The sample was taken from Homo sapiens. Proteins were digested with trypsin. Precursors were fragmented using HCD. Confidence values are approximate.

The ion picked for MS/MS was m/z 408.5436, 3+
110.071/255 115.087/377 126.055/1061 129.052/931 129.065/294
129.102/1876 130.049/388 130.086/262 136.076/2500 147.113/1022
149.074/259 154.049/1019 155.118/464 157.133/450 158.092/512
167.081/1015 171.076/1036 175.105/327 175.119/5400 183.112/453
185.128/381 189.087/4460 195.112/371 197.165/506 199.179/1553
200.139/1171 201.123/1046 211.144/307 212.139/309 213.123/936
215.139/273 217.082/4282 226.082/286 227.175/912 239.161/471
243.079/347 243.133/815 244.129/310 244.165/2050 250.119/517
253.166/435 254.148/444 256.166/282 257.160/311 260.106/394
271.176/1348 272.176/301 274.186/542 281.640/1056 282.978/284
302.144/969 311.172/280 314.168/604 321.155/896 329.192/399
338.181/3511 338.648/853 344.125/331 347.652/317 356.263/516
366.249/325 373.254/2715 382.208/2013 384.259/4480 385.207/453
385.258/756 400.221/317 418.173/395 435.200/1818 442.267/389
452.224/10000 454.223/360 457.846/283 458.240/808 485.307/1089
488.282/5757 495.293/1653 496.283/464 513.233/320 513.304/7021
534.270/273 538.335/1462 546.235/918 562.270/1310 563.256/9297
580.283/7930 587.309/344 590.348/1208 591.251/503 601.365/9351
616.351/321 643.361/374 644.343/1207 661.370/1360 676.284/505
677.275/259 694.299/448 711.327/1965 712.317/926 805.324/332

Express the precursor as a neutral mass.
The value is 1222.609 Da, the product of (m/z − 1.00728) and 3.

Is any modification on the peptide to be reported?
The answer is no.

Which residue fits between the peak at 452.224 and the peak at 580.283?
Gap 128.059: glutamine (Q), residue mass 128.059.

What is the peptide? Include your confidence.
KAALEMQNYR
P(correct): 99%
Not ruled out: none

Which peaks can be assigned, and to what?
136.076 is imm(Y); 157.133 is internal-AL-CO; 158.092 is y1-NH3; 175.119 is y1; 183.112 is b2-NH3; 185.128 is internal-AL; 200.139 is b2; 215.139 is internal-LE-CO; 243.133 is internal-LE; 253.166 is b3-H2O; 254.148 is b3-NH3; 256.166 is internal-AAL; 260.106 is internal-MQ; 271.176 is b3; 314.168 is internal-ALE; 321.155 is y2-NH3; 338.181 is y2; 347.652 is y5-NH3(2+); 356.263 is a4; 366.249 is b4-H2O; 384.259 is b4; 385.207 is internal-AALE; 435.200 is y3-NH3; 452.224 is y3; 485.307 is a5; 495.293 is b5-H2O; 513.304 is b5; 562.270 is y4-H2O; 563.256 is y4-NH3; 580.283 is y4; 616.351 is a6; 644.343 is b6; 694.299 is y5-NH3; 711.327 is y5

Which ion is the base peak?
The m/z 452.224 peak is y3, meaning the last 3 residues (NYR), charge 1+.

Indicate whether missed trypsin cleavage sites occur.
1, on the C-terminal side of K1.